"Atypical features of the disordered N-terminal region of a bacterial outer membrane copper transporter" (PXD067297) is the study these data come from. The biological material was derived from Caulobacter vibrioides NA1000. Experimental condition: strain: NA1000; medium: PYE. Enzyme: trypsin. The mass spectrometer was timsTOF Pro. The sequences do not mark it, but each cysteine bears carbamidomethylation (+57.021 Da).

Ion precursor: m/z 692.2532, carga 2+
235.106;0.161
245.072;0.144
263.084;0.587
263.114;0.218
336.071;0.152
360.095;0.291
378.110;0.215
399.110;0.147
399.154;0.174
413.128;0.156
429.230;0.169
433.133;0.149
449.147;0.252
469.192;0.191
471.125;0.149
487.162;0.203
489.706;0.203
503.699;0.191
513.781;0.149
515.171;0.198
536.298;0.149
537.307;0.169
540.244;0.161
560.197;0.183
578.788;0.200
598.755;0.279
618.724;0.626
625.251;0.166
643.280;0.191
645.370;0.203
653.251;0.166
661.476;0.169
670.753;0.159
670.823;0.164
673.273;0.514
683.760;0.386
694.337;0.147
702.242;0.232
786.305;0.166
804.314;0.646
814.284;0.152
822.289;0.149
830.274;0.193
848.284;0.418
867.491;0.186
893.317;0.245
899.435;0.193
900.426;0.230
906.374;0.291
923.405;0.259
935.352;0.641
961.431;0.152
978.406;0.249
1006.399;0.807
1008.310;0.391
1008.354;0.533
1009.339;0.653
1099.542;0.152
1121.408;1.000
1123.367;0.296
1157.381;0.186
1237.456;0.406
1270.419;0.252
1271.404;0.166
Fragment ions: 263.084 is y2 +DE, 378.110 is y3 +D, 449.147 is y4 +A, 848.284 is y7 +HMM, 1008.310 is y8 +C, 1270.419 is y10 +DF, 673.273 is b5, 804.314 is b6 +M, 935.352 is b7 +M, 1006.399 is b8 +A, 503.699 is b8 2+, 1121.408 is b9 +D, 618.724 is b10 2+ +D, 245.072 is y2-H2O, 360.095 is y3-H2O, 830.274 is y7-H2O, 786.305 is b6-H2O, 433.133 is int. MADD
Candidate: IDFCHMMADDE (99%)
Monoisotopic mass: 1382.4941 Da; Mass error: -1.6 ppm; Explained intensity: 43%; Bonds covered: 9 of 10; Protein match: GNAT-family holdfast biogenesis protein HfsK (hfsK, A0A0H3CE47); Organism: Caulobacter vibrioides; Precursor neutral mass: 1382.492 Da; Order taken from the database: D2-F3